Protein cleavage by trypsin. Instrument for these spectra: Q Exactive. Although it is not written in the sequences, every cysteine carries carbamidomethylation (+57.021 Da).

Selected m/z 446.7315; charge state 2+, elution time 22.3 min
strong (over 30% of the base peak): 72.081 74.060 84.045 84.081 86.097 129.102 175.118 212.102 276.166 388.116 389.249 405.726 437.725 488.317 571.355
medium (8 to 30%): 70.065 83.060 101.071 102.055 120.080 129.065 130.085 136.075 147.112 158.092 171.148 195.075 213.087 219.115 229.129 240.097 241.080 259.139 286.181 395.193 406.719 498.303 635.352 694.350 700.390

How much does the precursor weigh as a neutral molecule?
Multiplying (m/z − 1.00728) by 2 gives a neutral mass of 891.448 Da.

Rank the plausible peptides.
  QEM[+15.9949]VLTR | 99%

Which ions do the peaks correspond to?
72.081: immonium V
74.060: immonium T
84.045: immonium E-H2O
86.097: immonium L/I
101.071: a1
102.055: immonium E
158.092: y1-NH3
175.118: y1
240.097: b2-H2O
241.080: b2-NH3
259.139: y2-NH3
276.166: y2
388.116: b3-NH3
389.249: y3
437.725: precursor-H2O++
488.317: y4
571.355: y5-CH4SO
635.352: y5

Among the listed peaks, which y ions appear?
y1, y2, y3, y4 and y5.

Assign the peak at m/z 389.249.
The ion observed at m/z 389.249 is y3. It represents the last 3 residues (LTR), charge 1+.

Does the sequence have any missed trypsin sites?
Zero.

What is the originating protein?
LMAN1 (MEDL_21313, A0A8S3REJ3), residues 680 to 686 (shared; other genes: 1).